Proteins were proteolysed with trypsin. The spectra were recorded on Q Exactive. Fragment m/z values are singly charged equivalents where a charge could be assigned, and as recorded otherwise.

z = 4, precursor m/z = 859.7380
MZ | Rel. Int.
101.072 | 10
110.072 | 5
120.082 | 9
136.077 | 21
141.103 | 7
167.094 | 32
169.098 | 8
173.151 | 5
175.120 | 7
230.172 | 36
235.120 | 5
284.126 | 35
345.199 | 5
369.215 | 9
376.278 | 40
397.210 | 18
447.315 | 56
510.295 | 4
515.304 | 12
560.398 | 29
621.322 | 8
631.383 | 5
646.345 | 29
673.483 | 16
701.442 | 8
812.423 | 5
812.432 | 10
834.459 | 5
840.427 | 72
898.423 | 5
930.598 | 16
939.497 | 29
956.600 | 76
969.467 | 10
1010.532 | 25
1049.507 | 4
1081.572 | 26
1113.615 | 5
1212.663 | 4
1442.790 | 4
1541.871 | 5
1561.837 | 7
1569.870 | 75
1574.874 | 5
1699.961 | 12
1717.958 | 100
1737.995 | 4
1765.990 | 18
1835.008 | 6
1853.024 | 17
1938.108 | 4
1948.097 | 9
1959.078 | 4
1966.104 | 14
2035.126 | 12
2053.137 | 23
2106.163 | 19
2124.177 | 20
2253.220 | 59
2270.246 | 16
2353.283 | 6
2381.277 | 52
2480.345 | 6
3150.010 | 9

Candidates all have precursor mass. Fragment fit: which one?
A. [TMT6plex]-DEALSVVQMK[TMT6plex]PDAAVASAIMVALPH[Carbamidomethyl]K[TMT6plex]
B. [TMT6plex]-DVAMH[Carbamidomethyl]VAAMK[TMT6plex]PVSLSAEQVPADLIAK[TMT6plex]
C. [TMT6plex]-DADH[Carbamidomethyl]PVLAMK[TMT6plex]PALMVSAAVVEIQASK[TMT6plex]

B, i.e. [TMT6plex]-DVAMH[Carbamidomethyl]VAAMK[TMT6plex]PVSLSAEQVPADLIAK[TMT6plex]. Compare the matched b and y ions: 2 for A, 21 for B and 2 for C.

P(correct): 90%
Ion assignments: 101.072: Imm-Q | 110.072: Imm-H | 141.103: int(PA-CO) | 169.098: int(PA) | 230.172: tag ion | 284.126: int(PAD) | 345.199: b(1) | 376.278: y(1) | 397.210: int(PADL) | 447.315: y(2) | 510.295: int(PADLI) | 515.304: b(3) | 560.398: y(3) | 631.383: int(AAMK[TMT6plex]) | 646.345: b(4) | 673.483: y(4) | 812.432: a(5) | 840.427: b(5) | 939.497: b(6) | 956.600: y(7) | 1010.532: b(7) | 1081.572: b(8) | 1541.871: a(10) | 1569.870: b(10) | 1737.995: a(12) | 1765.990: b(12) | 1835.008: b(13)-H2O | 1853.024: b(13) | 1938.108: a(14) | 1948.097: b(14)-H2O | 1966.104: b(14) | 2035.126: b(15)-H2O | 2053.137: b(15) | 2106.163: b(16)-H2O | 2124.177: b(16) | 2253.220: b(17) | 2353.283: a(18) | 2381.277: b(18) | 2480.345: b(19)